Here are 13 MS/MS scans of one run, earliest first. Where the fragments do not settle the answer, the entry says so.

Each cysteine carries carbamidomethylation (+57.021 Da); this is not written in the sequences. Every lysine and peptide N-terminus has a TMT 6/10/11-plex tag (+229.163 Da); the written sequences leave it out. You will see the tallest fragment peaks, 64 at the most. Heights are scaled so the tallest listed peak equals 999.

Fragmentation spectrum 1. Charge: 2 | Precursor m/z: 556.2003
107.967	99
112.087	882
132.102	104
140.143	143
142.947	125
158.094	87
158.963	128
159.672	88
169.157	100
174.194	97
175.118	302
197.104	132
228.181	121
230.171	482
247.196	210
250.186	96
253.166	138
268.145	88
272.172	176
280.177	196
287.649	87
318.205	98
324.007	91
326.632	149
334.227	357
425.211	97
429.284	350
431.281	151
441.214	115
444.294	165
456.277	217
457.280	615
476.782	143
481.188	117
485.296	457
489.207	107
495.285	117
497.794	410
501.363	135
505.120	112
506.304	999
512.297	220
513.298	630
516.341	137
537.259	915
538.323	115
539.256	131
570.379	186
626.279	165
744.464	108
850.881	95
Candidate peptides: no peptide assigned

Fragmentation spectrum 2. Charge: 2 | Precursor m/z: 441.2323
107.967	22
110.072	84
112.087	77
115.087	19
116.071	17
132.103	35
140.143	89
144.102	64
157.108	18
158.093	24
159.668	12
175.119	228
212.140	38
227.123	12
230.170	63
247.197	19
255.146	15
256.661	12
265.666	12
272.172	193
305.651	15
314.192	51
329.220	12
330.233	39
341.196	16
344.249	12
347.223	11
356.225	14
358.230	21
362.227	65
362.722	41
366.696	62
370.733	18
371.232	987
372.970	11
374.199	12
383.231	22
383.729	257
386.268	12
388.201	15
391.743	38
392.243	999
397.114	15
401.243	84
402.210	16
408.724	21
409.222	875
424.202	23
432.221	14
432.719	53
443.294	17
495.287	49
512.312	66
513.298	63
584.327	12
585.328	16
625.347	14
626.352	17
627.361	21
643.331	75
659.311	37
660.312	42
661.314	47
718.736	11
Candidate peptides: unidentified

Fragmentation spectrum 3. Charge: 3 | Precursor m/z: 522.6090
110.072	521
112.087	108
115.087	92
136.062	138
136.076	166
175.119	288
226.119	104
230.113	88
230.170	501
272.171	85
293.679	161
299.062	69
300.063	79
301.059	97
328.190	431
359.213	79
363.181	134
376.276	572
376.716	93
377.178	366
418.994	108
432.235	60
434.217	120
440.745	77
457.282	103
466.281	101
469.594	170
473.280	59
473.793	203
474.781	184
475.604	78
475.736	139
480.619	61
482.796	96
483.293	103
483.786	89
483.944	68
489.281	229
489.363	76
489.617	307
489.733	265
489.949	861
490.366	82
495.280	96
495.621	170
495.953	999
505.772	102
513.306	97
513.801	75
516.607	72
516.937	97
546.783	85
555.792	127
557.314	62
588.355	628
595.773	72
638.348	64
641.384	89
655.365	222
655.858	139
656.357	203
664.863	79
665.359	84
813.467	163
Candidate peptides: unassigned

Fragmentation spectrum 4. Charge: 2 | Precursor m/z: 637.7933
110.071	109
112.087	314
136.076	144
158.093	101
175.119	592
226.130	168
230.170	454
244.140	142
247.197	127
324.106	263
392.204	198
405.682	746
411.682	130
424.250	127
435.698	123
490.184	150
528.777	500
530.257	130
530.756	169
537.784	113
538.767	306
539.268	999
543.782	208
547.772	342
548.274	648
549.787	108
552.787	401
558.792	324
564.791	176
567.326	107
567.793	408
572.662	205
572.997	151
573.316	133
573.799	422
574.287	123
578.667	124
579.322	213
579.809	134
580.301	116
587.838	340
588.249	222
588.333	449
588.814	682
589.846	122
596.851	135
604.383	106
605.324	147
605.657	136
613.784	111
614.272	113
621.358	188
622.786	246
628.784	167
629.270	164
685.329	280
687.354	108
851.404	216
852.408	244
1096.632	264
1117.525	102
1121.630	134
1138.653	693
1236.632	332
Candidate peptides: unidentified

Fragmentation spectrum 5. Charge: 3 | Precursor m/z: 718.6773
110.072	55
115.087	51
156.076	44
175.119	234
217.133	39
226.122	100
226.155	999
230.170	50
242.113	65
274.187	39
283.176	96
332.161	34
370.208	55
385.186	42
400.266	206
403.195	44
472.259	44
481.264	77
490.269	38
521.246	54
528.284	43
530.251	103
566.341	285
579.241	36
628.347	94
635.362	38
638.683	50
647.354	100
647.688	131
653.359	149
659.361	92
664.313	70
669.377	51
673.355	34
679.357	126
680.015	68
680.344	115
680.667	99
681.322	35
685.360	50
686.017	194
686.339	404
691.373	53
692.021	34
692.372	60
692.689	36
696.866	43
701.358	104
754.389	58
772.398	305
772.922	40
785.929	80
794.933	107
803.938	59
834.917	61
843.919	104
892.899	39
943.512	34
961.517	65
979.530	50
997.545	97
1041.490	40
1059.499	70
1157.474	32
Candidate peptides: no confident match

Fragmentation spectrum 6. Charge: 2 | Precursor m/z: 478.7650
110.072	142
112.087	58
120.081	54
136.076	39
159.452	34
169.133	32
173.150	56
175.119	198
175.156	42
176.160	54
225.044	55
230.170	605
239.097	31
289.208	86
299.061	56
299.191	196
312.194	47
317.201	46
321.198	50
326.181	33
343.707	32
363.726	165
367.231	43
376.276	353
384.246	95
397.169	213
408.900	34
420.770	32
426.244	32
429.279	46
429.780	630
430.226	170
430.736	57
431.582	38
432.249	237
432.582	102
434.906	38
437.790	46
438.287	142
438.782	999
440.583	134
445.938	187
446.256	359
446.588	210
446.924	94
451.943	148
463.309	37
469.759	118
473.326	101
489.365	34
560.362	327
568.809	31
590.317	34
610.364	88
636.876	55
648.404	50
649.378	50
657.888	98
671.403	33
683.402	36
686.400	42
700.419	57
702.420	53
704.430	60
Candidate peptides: no reliable match

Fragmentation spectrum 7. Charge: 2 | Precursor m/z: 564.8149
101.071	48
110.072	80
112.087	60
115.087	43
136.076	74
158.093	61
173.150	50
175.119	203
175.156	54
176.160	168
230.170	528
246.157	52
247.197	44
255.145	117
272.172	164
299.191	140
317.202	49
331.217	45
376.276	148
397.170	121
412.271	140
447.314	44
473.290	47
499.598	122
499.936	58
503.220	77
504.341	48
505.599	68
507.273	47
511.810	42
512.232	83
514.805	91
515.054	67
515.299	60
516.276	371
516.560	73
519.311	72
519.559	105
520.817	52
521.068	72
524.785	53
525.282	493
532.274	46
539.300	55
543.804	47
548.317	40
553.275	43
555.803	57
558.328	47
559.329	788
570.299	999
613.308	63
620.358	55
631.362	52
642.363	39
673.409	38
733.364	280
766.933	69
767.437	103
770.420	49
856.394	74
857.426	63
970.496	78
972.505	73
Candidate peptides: {"TLDPNSPR": "65%"}
Fragment ions: immonium R-NH3 112.087 | y1-NH3 158.093 | y1 175.119 | intact tag 230.170 | y2-NH3 255.145 | y2 272.172 | b1 331.217 | y5-NH3 553.275 | p-H2O^2+ 555.803 | b3 559.329 | y5 570.299 | b5 770.420

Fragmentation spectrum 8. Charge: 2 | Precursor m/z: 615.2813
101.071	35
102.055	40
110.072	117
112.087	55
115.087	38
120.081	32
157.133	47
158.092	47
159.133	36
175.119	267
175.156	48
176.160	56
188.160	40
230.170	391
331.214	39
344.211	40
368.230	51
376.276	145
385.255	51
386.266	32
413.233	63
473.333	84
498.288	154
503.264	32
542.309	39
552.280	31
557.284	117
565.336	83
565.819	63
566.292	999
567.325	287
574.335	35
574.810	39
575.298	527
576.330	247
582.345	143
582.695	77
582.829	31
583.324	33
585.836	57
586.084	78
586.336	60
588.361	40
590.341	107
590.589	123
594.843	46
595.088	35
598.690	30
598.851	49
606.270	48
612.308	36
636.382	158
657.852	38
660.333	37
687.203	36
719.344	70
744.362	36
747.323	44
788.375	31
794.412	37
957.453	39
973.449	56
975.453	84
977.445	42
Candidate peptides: {"NS(+79.97)CSSPLR": "50%"}
Fragment ions: immonium R-NH3 112.087 | y1-NH3 158.092 | y1 175.119 | intact tag 230.170 | b1 344.211 | y3-NH3 368.230 | y3 385.255 | b2-H3PO4 413.233 | p-H3PO4^2+ 566.292 | p-H2O^2+ 606.270 | y6 719.344 | b5-H3PO4 747.323 | y7-H3PO4 788.375 | b7-H3PO4 957.453

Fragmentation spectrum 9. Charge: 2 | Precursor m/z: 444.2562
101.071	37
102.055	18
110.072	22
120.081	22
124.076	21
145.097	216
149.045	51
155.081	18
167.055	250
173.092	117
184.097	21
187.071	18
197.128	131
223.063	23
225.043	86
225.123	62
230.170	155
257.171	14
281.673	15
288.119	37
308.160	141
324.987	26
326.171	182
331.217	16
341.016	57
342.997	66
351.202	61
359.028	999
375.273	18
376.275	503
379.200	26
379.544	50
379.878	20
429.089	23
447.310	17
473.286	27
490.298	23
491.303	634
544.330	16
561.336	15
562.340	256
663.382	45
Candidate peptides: no reliable match

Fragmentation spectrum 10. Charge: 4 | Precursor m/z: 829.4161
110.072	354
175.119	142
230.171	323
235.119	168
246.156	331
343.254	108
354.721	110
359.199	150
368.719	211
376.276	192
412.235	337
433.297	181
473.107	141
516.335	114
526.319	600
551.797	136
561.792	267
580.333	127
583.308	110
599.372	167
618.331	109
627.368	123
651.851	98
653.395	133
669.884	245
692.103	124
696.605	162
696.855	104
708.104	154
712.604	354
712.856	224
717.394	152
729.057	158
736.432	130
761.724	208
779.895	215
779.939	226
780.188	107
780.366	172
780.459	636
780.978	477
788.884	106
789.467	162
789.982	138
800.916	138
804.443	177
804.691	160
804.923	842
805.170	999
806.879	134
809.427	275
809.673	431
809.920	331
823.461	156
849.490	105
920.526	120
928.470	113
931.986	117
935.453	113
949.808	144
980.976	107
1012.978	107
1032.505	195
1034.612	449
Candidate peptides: {"LGTGESEEPRS(+79.97)LGVGEKDWTSSVEAR": "15%", "LGT(+79.97)GESEEPRSLGVGEKDWTSSVEAR": "10%"}
Fragment ions (first sequence): y1 175.119 | intact tag 230.171 | y2 246.156 | b1 343.254 | p-H3PO4^4+ 804.923 | p-H3PO4^4+ isotope 805.170 | y15^2+ 931.986 | y8 935.453 | b8 1032.505

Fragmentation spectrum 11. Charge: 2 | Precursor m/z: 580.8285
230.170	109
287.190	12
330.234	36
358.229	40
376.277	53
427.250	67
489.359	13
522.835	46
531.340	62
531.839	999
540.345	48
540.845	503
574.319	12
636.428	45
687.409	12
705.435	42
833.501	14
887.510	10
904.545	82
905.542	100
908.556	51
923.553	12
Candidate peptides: unidentified

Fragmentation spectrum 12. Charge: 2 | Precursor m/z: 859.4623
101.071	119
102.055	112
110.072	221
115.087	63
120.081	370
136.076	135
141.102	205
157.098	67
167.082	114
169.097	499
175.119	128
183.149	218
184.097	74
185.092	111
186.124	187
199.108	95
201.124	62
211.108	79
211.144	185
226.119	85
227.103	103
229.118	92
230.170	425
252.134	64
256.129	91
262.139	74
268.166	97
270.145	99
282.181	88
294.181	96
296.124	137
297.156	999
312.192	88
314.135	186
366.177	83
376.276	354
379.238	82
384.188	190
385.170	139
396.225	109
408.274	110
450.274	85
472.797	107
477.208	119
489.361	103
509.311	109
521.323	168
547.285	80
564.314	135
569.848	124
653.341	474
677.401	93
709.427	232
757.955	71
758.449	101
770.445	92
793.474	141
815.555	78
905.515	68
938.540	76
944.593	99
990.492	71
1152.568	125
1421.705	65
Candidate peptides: unknown

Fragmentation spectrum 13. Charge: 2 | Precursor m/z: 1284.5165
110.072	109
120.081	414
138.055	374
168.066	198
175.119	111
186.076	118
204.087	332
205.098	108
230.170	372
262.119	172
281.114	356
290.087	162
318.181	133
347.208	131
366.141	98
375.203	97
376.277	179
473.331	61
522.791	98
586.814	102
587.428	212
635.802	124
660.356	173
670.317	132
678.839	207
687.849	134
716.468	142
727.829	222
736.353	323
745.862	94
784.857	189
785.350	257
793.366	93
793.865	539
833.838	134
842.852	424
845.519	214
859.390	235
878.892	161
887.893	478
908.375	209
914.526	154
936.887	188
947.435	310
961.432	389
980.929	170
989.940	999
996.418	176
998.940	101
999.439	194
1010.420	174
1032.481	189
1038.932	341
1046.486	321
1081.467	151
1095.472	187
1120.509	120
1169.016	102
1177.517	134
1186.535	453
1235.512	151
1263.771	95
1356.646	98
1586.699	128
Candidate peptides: no peptide assigned

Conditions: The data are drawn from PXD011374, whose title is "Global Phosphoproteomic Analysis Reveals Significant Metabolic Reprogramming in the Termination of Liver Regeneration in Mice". Origin (species): Mus musculus. Recorded for this sample: material: liver; extract: phosphopeptides (IMAC enrichment). The peptides come from proteins digested with trypsin. MS/MS on Q Exactive Plus, fragmentation by HCD.